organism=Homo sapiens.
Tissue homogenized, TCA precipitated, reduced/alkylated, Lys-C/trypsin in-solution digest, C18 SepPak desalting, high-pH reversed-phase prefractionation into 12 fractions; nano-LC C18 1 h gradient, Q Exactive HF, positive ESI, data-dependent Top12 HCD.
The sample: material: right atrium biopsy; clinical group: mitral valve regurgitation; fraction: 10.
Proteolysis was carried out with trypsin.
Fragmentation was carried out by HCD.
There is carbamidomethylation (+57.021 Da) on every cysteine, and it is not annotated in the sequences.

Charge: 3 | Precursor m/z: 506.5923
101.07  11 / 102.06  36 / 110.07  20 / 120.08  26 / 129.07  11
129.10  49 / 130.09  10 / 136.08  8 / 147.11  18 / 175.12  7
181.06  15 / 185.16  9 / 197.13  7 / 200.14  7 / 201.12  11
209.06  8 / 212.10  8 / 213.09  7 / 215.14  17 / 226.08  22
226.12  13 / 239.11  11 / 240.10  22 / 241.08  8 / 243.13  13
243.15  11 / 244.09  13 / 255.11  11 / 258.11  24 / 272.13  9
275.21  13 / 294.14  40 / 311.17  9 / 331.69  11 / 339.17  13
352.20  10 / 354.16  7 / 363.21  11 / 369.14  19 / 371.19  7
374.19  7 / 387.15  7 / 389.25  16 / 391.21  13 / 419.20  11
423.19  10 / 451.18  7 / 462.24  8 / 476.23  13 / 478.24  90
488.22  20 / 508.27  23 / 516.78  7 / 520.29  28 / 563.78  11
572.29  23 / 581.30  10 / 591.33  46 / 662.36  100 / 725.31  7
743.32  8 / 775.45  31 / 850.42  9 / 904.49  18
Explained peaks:
147.11 → y1
275.21 → y2
389.25 → y3
520.29 → y4
591.33 → y5
662.36 → y6
331.69 → y6²⁺
775.45 → y7
904.49 → y8
516.78 → y9²⁺
581.30 → y10²⁺
244.09 → b2
743.32 → b6
129.10 → y1-H2O
130.09 → y1-NH3
508.27 → y9-NH3²⁺
572.29 → y10-H2O²⁺
226.08 → b2-H2O
339.17 → b3-H2O
725.31 → b6-H2O
102.06 → a1
215.14 → internal LE-CO
240.10 → internal EQ-H2O
243.13 → internal LE
243.15 → internal NK
258.11 → internal EQ
369.14 → internal EQE-H2O
371.19 → internal LEQ
374.19 → internal MNK
387.15 → internal EQE
101.07 → imm(Q)
Match: ENLEQEIAAMNKK
Probability correct: 99%
Mods: none; Calculated monoisotopic mass: 1516.7555 Da; Precursor error: -0.3 ppm; Cleavages seen: 11 of 12; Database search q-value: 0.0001; Source protein: Mitofusin-2 (MFN2, O95140); Residues the ladder does not order: E1-N2